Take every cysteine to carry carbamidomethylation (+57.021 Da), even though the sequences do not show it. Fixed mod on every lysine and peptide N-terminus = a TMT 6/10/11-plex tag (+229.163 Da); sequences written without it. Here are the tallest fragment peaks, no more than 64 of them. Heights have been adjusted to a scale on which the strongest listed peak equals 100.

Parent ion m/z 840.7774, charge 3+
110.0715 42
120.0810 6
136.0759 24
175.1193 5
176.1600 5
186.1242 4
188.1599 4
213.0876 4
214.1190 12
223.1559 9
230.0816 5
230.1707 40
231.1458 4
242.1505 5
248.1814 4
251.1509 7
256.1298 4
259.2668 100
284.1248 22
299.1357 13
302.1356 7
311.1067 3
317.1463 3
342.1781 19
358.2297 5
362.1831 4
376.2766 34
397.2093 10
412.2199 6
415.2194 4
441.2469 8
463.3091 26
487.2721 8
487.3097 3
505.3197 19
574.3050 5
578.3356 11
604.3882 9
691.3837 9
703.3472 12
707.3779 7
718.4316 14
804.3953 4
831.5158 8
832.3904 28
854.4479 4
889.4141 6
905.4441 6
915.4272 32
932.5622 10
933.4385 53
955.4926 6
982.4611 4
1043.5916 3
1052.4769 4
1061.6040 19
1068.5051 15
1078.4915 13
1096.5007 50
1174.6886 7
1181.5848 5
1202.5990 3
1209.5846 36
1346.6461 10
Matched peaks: 110.07 immonium H, 136.08 immonium Y, 186.12 NV-CO internal, 214.12 NV internal, 223.16 IH-CO internal, 230.17 whole tag, 251.15 IH internal, 358.23 b1, 376.28 y1, 487.27 b2, 487.31 y2-H2O, 505.32 y2, 574.31 b3, 604.39 y3, 703.35 b4, 718.43 y4, 804.40 a5, 831.52 y5, 832.39 b5, 905.44 a6, 915.43 b6-H2O, 932.56 y6, 933.44 b6, 1043.59 y7-H2O, 1061.60 y7, 1068.51 a7, 1078.49 b7-H2O, 1096.50 b7, 1174.69 y8, 1181.58 a8, 1209.58 b8, 1346.65 b9
Suggested sequence: QESEETYIHIETLNVEK (99%)
Mods: only the fixed ones; Chemical formula: C105[13C]8H180N24[15N]2O38; Calculated monoisotopic mass: 2519.3161 Da; Matched intensity: 63%; Backbone bonds with an ion: 16 of 16; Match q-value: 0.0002; Protein match: Uncharacterized protein YocL (yocL, O34976); Taxon: Bacillus subtilis; Neutral mass: 2519.310 Da

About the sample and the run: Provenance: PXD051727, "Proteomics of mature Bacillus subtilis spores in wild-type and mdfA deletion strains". The sample material stems from Bacillus subtilis PY79. Recorded for this sample: strain: PY79; material: mature spores; extract: high pH reversed-phase peptide fraction; fraction: 1. Protein cleavage by trypsin. Note that the instrument was Orbitrap Fusion.